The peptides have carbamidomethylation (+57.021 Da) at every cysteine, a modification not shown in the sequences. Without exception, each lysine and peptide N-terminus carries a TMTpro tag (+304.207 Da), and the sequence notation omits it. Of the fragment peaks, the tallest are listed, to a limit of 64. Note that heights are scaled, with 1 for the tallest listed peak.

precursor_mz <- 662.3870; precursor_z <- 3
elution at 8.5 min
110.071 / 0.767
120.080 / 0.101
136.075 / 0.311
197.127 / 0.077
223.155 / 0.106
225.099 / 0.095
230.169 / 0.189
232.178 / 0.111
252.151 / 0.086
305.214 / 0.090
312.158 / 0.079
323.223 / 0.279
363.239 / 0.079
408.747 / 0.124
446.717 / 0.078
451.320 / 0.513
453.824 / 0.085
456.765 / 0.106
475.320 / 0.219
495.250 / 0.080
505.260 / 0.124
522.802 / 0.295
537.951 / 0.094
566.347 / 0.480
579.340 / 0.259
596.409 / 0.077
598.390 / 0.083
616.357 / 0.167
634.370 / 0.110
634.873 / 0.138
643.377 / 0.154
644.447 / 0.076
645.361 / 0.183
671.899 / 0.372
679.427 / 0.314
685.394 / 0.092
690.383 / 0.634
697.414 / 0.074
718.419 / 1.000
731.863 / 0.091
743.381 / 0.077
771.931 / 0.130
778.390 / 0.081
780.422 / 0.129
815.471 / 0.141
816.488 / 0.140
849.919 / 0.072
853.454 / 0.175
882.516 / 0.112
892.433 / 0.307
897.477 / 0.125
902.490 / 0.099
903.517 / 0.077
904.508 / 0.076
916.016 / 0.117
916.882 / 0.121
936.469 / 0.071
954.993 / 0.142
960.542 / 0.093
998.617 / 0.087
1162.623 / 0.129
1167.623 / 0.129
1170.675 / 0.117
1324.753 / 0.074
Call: GLWGPPIGSHLDK [high, 99%]
Mods: only the fixed ones
Molecular formula: C80[13C]14H147N19[15N]4O23
Calculated mass: 1984.1391 Da
Mass error: +0.0 ppm
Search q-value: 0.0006
Observed mass: 1984.139 Da
Order not shown by the fragments: G1-L2, P6-I7
Marked peaks:
* 110.071 = H immonium
* 305.214 = intact tag
* 408.747 = y_4²⁺
* 451.320 = y_1
* 475.320 = b_2
* 566.347 = y_2
* 634.370 = y_9²⁺
* 634.873 = y_9²⁺ M+1
* 679.427 = y_3
* 718.419 = b_4
* 815.471 = b_5
* 816.488 = y_4
* 903.517 = y_5
* 960.542 = y_6
* 1170.675 = y_8
* 1324.753 = y_10

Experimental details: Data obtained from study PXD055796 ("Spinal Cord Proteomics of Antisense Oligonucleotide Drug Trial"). The sample is from Homo sapiens. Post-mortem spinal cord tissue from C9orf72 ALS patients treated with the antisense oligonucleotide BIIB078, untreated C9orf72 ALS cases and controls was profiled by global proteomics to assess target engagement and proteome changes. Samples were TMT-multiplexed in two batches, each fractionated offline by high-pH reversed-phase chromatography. The peptides come from proteins digested with trypsin. Spectra were acquired by HCD fragmentation; the instrument was Orbitrap Astral.